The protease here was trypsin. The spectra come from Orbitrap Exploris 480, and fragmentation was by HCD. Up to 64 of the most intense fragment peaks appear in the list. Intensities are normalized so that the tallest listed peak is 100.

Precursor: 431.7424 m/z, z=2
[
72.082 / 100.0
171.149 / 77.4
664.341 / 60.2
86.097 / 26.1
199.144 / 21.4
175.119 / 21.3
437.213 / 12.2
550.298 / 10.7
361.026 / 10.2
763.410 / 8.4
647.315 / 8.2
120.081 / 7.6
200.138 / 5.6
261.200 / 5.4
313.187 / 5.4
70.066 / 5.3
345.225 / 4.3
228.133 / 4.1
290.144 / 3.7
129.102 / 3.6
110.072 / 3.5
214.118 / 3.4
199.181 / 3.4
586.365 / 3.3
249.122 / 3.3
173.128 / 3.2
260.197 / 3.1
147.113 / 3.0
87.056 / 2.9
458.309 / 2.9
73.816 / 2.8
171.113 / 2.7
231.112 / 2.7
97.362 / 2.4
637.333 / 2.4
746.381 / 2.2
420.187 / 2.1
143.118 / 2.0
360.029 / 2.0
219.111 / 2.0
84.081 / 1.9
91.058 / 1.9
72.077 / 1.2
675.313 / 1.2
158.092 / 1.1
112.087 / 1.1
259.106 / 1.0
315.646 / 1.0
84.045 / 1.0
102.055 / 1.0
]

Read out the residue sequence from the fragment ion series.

The neutral mass is 861.470 Da for the 2+ precursor at m/z 431.7424.

y ladder, starting at 19.018 for water plus a proton, read from the C-terminus:
y1 175.119: +156.101 = R
y2 290.144: +115.025 = D
y3 437.213: +147.069 = F
y4 550.298: +113.085 = L/I
y5 664.341: +114.043 = N
y6 763.410: +99.069 = V
From the last y ion to the whole peptide (MH+): 99.07 = V

b ladder from the N-terminus, baseline proton = 1.007:
b2 199.144: +198.137 = perhaps V + V
b3 313.187: +114.043 = N

It matches VVNLFDR, which is 861.471 Da by calculation. The steps do not tell L from I, so the letters chosen there are not shown by the ladders.

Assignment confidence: 99%
Fragment assignments: V immonium (72.082), a2 (171.149), y5 (664.341), L/I immonium (86.097), b2 (199.144), y1 (175.119), y3 (437.213), y4 (550.298), y6 (763.410), y5-NH3 (647.315), F immonium (120.081), internal NL-CO (200.138), b3 (313.187), internal NL (228.133), y2 (290.144), internal VN (214.118), N immonium (87.056), y6-NH3 (746.381), y3-NH3 (420.187), y1-NH3 (158.092), R-NH3 immonium (112.087)